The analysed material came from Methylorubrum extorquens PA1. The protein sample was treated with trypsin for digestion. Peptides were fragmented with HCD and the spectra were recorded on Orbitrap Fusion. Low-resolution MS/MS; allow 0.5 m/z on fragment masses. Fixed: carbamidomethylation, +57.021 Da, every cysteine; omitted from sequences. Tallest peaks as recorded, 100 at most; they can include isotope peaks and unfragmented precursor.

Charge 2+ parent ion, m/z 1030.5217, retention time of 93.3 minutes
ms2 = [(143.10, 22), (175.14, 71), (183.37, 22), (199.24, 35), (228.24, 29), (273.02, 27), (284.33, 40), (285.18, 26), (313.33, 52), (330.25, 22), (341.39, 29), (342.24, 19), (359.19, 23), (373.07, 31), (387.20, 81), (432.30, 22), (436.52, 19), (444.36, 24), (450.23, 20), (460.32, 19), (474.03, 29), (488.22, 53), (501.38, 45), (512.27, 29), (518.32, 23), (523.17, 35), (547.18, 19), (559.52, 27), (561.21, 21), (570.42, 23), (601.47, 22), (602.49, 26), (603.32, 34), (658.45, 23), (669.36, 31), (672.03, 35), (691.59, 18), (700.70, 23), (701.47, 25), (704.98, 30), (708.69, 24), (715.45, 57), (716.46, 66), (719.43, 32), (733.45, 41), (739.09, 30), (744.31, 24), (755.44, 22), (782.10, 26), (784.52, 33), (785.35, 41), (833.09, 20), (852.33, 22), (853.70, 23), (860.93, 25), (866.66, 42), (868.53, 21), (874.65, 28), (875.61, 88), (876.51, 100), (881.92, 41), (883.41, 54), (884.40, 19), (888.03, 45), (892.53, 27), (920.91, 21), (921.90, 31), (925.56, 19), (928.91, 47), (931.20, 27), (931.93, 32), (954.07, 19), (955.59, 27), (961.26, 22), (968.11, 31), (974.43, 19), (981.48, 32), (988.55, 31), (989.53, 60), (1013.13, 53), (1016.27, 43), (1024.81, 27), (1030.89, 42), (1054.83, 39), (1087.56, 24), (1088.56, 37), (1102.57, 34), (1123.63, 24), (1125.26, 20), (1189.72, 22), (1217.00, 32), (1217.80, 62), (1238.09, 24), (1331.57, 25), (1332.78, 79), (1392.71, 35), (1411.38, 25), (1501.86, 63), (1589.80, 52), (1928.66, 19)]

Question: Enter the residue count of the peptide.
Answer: 20 residues.

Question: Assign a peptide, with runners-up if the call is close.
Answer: ISTGISGLDEVLCGGLTPDR
Assignment confidence: 99%
Lower-ranked matches: n/a

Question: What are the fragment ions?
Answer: 875.61 (y8); 387.20 (y3); 175.14 (y1); 1501.86 (y14); 715.45 (y7); 488.22 (y4); 284.33 (b3-H2O); 988.55 (y9); 341.39 (b4-H2O); 955.59 (b10-H2O); 559.52 (b6); 701.47 (a8); 1331.57 (y12); 444.36 (a5); 1087.56 (y10); 359.19 (b4); 658.45 (y6); 601.47 (y5)